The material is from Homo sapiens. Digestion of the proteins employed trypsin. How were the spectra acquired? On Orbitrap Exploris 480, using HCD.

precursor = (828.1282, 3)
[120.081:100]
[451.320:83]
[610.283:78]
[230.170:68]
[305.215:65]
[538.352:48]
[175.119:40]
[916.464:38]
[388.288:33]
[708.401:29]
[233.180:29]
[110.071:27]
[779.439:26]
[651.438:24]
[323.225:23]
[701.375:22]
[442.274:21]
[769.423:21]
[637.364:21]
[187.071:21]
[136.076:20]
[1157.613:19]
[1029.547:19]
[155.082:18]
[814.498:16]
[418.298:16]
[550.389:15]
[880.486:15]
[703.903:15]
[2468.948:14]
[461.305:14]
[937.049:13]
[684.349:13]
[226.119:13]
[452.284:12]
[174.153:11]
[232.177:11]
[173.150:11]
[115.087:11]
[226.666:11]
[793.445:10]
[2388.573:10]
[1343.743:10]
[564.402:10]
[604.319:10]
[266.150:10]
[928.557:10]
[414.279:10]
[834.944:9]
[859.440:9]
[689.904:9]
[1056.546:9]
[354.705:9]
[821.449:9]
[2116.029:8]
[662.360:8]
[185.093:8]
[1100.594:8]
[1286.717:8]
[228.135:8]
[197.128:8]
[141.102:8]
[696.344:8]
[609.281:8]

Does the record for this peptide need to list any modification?
Yes, the peptide is modified: a TMTpro tag on the N-terminus, a TMTpro tag on K5 and a TMTpro tag on K14.

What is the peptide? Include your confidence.
[TMTpro]-SCDPK[TMTpro]GPLMMYISK[TMTpro]
Certainty: 0.99

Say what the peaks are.
imm Y at 136.076; cleaved tag at 305.215; y1 at 451.320; y2 at 538.352; b3 at 610.283; y3 at 651.438; b8++ at 703.903; b9++ at 769.423; y4 at 814.498; b10++ at 834.944; b11++ at 916.464; int(PK[TMTpro]GPLM) at 928.557; y11++ at 937.049; y8 at 1286.717; y9 at 1343.743

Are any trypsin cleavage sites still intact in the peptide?
1 skipped, after K5.

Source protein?
Elongation factor 2 (EEF2, P13639), residues 387 to 400.